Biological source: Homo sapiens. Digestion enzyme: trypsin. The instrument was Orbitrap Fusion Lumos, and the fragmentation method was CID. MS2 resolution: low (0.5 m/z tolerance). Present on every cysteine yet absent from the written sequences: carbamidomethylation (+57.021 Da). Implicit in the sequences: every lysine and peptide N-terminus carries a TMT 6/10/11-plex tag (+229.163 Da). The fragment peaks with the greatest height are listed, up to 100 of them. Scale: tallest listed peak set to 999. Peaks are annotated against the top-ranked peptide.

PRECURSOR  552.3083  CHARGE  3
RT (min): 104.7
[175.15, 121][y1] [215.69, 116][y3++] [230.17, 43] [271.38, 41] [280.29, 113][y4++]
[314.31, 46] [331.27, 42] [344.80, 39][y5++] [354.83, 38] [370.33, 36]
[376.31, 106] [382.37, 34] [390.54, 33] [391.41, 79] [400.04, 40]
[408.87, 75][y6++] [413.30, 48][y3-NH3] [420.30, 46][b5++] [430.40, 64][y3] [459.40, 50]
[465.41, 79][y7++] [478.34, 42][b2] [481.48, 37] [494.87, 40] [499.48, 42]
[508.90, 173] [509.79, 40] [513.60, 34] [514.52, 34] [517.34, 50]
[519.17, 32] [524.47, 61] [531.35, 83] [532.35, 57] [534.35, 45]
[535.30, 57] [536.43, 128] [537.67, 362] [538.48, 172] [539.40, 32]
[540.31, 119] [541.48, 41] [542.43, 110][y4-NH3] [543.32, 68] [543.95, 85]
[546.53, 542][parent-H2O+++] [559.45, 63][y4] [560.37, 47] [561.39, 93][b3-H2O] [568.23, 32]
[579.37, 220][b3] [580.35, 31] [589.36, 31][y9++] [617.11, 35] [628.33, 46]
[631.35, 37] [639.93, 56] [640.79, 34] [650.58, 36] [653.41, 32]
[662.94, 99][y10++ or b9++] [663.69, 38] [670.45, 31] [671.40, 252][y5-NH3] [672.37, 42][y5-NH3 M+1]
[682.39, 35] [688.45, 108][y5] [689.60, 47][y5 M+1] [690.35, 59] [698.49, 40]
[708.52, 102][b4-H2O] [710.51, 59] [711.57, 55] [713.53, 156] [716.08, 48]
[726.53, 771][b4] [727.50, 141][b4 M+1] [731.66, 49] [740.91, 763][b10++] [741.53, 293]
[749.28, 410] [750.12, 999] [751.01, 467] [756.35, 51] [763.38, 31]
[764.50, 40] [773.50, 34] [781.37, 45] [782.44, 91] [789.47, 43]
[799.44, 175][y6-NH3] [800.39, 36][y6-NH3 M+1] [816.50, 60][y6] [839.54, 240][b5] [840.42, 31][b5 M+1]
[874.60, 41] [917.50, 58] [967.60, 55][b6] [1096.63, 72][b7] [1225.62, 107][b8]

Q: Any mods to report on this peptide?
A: Negative.

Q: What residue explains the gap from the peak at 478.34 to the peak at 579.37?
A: Gap 101.03: threonine (T), residue mass 101.05.

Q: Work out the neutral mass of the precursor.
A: The calculation (m/z − 1.00728) × 3 returns 1653.903 Da.

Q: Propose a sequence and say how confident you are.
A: TFTFLQEEVRR
Estimated confidence: very high

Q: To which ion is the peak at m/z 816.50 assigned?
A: mz=816.50; ion=y6; description=the last 6 residues (QEEVRR), charge 1+

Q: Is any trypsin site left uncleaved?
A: 1 left uncut: after R10.

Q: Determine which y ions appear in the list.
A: y1, y3, y4, y5, y6, y7 and y9.

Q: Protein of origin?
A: V-type proton ATPase 116 kDa subunit a 3 (TCIRG1, Q13488), residues 64 to 74.